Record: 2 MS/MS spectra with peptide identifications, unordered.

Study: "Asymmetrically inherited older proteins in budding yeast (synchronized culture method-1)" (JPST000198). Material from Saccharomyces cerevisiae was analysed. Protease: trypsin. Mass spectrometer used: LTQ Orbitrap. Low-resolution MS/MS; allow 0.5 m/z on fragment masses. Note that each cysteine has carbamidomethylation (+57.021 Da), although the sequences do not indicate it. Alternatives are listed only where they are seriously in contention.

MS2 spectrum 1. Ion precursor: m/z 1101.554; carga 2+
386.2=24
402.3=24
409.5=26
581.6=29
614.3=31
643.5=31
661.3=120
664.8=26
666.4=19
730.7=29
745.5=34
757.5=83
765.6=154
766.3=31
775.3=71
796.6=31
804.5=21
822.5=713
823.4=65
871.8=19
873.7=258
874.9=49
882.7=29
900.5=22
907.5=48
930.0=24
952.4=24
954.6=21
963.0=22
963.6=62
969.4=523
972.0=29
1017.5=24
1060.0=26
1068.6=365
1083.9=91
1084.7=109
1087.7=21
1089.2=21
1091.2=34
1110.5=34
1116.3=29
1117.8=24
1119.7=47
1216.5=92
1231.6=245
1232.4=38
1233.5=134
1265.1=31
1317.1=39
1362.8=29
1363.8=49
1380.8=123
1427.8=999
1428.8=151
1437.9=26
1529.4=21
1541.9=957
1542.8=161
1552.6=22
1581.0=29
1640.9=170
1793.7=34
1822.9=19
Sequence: FELTAVNPVYVFGPQMFDK, very strong, 99%
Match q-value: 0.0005; Residues the ladder does not order: F1-E2, L3-A5, P8-V9, P14-K19
Annotated peaks:
mz,ion
643.5,b(6)-H2O
661.3,b(6)
757.5,b(7)-H2O
765.6,y(6)
775.3,b(7)
804.5,y(7)-H2O
822.5,y(7)
823.4,y(7) M+1
952.4,y(8)-NH3
963.6,y(17)^2
969.4,y(8)
1068.6,y(9)
1117.8,b(10)-NH3
1216.5,b(11)-NH3
1231.6,y(10)
1233.5,b(11)
1362.8,b(12)-H2O
1363.8,b(12)-NH3
1380.8,b(12)
1427.8,y(12)
1428.8,y(12) M+1
1437.9,b(13)
1541.9,y(13)
1542.8,y(13) M+1
1640.9,y(14)

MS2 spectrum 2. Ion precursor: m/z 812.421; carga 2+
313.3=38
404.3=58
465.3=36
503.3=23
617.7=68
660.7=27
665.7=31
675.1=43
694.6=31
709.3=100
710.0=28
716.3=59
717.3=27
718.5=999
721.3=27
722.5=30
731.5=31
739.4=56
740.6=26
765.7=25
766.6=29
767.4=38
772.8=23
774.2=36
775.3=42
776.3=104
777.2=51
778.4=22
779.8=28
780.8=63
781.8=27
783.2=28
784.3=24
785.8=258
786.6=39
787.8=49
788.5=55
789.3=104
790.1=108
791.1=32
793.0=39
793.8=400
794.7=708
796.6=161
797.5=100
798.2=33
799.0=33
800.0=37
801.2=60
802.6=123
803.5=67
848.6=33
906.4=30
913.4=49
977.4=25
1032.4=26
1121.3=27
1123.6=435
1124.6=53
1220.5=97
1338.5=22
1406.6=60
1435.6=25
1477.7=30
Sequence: STPSQPIHCIVWAK, very strong, 99%
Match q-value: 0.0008; Residues the ladder does not order: S1-T2, P3-Q5, P6-I7, C9-I10
Annotated peaks:
mz,ion
404.3,y(3)
503.3,y(4)
709.3,y(12)-H2O^2
718.5,y(12)^2
776.3,y(6)
777.2,y(6) M+1
913.4,y(7)
1121.3,b(10)
1123.6,y(9)
1124.6,y(9) M+1
1220.5,b(11)
1406.6,b(12)
1435.6,y(12)
1477.7,b(13)